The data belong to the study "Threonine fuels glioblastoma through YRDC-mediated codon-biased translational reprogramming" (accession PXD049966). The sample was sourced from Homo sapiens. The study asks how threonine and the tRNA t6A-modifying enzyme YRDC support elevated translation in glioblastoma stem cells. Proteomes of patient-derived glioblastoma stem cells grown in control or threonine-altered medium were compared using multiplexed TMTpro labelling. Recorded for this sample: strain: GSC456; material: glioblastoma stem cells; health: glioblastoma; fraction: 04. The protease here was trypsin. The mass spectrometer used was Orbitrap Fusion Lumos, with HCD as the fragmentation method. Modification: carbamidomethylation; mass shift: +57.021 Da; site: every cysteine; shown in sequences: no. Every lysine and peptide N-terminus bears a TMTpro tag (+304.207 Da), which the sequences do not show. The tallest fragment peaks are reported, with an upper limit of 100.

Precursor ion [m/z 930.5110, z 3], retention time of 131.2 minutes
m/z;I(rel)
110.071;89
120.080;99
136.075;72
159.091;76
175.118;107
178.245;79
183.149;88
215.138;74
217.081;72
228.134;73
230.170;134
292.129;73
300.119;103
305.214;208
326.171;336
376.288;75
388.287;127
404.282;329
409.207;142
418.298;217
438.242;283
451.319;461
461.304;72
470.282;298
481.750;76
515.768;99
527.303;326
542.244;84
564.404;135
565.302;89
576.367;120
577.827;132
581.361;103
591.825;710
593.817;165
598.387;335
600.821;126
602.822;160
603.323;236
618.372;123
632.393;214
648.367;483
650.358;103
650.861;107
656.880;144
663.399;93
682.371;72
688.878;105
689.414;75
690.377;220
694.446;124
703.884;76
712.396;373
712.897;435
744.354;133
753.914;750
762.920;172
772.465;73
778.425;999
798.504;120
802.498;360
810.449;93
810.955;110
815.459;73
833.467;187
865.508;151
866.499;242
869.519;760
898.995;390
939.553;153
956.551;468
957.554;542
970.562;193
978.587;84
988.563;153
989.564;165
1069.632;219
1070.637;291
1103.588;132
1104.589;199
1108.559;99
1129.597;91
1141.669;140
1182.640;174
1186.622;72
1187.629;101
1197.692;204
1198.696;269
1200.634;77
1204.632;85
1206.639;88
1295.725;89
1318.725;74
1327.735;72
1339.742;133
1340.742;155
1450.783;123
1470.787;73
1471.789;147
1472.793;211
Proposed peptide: LYIGNLSENAAPSDLESIFK
Confidence: 90%
Monoisotopic mass: 2788.5144 Da
Precursor error: -1.2 ppm
Cleavages seen: 9 of 19
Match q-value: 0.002
Protein: Insulin-like growth factor 2 mRNA-binding protein 3 (IGF2BP3, O00425)
Residues: 4-23
Stretches of unproven order: G4-N5, S7-A11, P12-E16, S17-I18
Peaks accounted for: {"120.08": "imm(F)", "136.08": "imm(Y)", "305.21": "cleaved tag", "418.30": "b1", "451.32": "y1", "581.36": "b2", "598.39": "y2", "694.45": "b3", "798.50": "y4", "865.51": "b5", "978.59": "b6", "1186.62": "y19^2", "1339.74": "y9", "1340.74": "y9 13C", "1450.78": "b11"}